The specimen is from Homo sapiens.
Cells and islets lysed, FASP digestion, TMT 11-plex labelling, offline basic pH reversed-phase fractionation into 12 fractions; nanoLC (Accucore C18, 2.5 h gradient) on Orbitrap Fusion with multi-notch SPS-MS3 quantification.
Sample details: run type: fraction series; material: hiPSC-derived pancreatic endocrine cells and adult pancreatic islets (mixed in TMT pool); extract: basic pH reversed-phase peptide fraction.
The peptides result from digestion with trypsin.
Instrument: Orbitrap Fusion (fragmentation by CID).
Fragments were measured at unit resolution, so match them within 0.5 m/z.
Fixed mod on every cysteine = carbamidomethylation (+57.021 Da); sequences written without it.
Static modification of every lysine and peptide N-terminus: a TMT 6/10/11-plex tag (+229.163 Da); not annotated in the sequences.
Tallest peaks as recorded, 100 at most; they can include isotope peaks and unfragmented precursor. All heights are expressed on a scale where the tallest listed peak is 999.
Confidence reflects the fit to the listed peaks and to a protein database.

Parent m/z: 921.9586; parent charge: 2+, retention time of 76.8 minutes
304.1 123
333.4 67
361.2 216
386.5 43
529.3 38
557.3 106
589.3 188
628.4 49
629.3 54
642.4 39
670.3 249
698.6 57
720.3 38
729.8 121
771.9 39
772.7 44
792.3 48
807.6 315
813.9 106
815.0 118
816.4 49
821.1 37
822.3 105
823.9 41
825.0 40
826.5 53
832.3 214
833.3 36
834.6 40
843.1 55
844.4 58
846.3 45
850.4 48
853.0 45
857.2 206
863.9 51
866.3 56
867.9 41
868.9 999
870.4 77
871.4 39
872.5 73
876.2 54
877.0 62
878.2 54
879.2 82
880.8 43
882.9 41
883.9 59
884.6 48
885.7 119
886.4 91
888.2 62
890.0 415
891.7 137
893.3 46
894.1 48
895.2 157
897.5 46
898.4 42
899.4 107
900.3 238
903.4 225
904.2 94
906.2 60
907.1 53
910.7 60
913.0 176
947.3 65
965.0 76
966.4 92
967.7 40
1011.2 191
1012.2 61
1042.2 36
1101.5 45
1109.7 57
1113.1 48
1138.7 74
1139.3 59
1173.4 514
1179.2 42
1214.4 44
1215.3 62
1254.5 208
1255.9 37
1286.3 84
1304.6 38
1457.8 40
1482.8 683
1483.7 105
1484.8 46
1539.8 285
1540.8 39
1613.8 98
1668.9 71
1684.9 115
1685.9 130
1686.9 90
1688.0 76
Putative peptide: MPVLPEDQDVADER
P(correct): 99%
Monoisotopic mass: 1841.9032 Da
Mass error: -0.3 ppm
Explained intensity: 32%
Bond coverage: 8 of 13
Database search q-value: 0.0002
Species: Homo sapiens
Fragment annotation:
y2	304.1
b1	361.2
a3	529.3
b3	557.3
y5	589.3
a4	642.4
b4	670.3
y7	832.3
y7 iso1	833.3
parent-H2O++	913.0
y8	947.3
y10	1173.4
b9	1254.5
y11	1286.3
y13	1482.8
y13 iso1	1483.7
b12	1539.8
b12 iso1	1540.8
b13	1668.9